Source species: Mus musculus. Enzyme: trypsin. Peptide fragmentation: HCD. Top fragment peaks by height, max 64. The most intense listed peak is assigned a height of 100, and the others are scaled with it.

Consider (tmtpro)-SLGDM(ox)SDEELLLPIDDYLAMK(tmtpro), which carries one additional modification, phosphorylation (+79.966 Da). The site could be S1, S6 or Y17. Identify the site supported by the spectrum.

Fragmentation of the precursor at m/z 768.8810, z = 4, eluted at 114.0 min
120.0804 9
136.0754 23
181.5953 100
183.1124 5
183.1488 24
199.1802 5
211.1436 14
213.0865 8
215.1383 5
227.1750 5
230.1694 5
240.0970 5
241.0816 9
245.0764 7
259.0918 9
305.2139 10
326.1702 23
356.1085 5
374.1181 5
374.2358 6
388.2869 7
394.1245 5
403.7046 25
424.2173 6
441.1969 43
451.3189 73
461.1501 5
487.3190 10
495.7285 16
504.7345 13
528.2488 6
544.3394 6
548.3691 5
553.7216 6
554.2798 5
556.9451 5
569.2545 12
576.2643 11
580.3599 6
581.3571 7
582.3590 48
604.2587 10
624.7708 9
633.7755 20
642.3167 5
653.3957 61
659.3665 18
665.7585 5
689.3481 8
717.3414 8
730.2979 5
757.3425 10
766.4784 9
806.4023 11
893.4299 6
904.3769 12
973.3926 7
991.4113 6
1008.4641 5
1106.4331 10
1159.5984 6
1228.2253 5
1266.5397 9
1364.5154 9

S1 accounts for b3 at 642.3167, b4 at 757.3425 and b5 at 904.3769, which S6 cannot do. b4 at 757.3425, b5 at 904.3769 and b7 at 1106.4331 will fit S1 but will not fit Y17. The peptide is (tmtpro)-S(ph)LGDM(ox)SDEELLLPIDDYLAMK(tmtpro); the site is S1.

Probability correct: 0.99
Matched peaks:
451.3189,y1
582.3590,y2
653.3957,y3
766.4784,y4
1159.5984,y7
642.3167,b3
757.3425,b4
904.3769,b5
991.4113,b6
1106.4331,b7
1364.5154,b9
487.3190,b2-H3PO4
544.3394,b3-H3PO4
659.3665,b4-H3PO4
806.4023,b5-H3PO4
893.4299,b6-H3PO4
973.3926,b6-H2O
1008.4641,b7-H3PO4
1266.5397,b9-H3PO4
326.1702,internal PID
356.1085,internal DEE-H2O
374.1181,internal DEE
394.1245,internal DDY
441.1969,internal PIDD
461.1501,internal SDEE
604.2587,internal PIDDY
717.3414,internal PIDDYL
136.0754,imm. Y
305.2139,tag ion